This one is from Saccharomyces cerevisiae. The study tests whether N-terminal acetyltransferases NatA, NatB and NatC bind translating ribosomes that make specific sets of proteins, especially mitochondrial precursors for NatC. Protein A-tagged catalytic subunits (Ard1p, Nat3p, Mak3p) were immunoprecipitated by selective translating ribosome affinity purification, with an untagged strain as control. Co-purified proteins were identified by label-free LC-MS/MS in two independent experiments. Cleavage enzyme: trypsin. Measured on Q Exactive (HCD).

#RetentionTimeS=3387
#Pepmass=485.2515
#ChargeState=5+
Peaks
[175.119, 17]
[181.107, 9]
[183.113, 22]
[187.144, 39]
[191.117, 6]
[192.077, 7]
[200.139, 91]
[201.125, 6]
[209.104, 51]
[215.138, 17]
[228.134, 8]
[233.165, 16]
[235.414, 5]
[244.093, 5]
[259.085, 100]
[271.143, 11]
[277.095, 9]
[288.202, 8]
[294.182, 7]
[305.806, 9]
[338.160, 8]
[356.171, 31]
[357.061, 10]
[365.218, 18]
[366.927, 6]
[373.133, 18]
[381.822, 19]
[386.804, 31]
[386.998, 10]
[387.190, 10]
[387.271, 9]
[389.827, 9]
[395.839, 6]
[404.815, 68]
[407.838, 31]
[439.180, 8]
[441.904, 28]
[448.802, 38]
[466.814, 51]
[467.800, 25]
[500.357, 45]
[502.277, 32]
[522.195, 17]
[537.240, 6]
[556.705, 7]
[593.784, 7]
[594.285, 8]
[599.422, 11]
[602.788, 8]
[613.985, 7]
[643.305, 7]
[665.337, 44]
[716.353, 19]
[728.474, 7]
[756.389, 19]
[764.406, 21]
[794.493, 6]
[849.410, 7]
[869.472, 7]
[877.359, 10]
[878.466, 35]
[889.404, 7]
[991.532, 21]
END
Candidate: NIFAHPDGDHITLLNVYHAFK 90%
Calculated monoisotopic mass: 2421.2230 Da
Cleavages seen: 8 of 20
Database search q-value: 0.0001
Organism: Saccharomyces cerevisiae
Measured neutral mass: 2421.221 Da
Residues the ladder does not order: N1-I2, F3-H5, P6-L13, L14-N15, F20-K21
Labelled peaks: {"294.182": "y2", "365.218": "y3", "183.113": "y3++", "502.277": "y4", "665.337": "y5", "764.406": "y6", "991.532": "y8", "613.985": "y16+++", "228.134": "b2", "716.353": "b13++", "200.139": "a2", "356.171": "internal-FAH", "522.195": "internal-PDGDH"}